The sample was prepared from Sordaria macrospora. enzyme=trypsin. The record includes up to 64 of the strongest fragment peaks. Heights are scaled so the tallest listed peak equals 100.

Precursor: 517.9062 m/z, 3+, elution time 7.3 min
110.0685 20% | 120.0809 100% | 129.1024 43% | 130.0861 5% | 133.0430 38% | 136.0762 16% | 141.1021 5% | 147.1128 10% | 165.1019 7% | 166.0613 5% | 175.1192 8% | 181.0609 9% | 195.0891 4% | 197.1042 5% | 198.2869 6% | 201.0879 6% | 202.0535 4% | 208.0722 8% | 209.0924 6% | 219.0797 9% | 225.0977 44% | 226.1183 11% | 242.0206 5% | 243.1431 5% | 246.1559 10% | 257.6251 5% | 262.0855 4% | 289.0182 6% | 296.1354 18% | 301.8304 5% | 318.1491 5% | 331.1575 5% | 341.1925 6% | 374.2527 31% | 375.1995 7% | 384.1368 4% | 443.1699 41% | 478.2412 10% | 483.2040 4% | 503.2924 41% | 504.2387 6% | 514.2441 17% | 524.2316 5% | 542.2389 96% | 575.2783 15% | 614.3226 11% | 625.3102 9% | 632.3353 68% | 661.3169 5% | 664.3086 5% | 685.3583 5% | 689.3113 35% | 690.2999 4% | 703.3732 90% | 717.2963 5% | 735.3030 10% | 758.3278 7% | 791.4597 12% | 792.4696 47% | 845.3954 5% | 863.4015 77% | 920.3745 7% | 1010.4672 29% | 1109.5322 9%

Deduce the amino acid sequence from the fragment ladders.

Converting the precursor at m/z 517.9062 (3+) to neutral mass gives 1550.697 Da.

y ladder, starting at 19.018 for water plus a proton, read from the C-terminus:
y1 147.1128: +128.0950 = K
y3 374.2527: +227.1399 = possibly A + R, or L/I + N, or Q + V
y4 503.2924: +129.0397 = E
y5 632.3353: +129.0429 = E
y6 703.3732: +71.0379 = A
y7 863.4015: +160.0283 = C(+57.02)
y8 1010.4672: +147.0657 = F
y9 1109.5322: +99.0650 = V
The gap from the last y ion to the whole peptide (MH+) is 442.17, which corresponds to a stretch that the mass alone does not identify

b ions, from the N-terminus, starting at a proton (1.007):
b2 225.0977: +224.0904 = possibly H + S
b3 296.1354: +71.0377 = A
b4 443.1699: +147.0345 = M(+15.99)
b5 542.2389: +99.0690 = V
b6 689.3113: +147.0724 = F
b8 920.3745: +231.0632 = possibly A + C(+57.02)

What the steps support is [224.0904]AM(+15.99)VFC(+57.02)AEE[227.1399]K; they leave the rest open.

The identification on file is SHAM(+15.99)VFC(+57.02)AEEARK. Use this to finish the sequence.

SH accounts for the 224.0904 gap (calc. 224.091).
AR accounts for the 227.1399 gap (calc. 227.138).
Peptide mass: 1550.697 Da (calculated).

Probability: 99%
Fragment ions: 147.1128 is y1+; 374.2527 is y3+; 503.2924 is y4+; 632.3353 is y5+; 703.3732 is y6+; 863.4015 is y7+; 1010.4672 is y8+; 1109.5322 is y9+; 664.3086 is y11++; 225.0977 is b2+; 296.1354 is b3+; 443.1699 is b4+; 542.2389 is b5+; 689.3113 is b6+; 920.3745 is b8+; 129.1024 is y1-H2O+; 130.0861 is y1-NH3+; 243.1431 is y4-H2O++; 614.3226 is y5-H2O+; 685.3583 is y6-H2O+; 845.3954 is y7-H2O+; 478.2412 is b5-CH4SO+; 524.2316 is b5-H2O+; 625.3102 is b6-CH4SO+; 197.1042 is a2+; 514.2441 is a5+; 201.0879 is int(AE); 219.0797 is int(AM(+15.99)); 318.1491 is int(AM(+15.99)V); 120.0809 is immonium F; 133.0430 is immonium C(cam)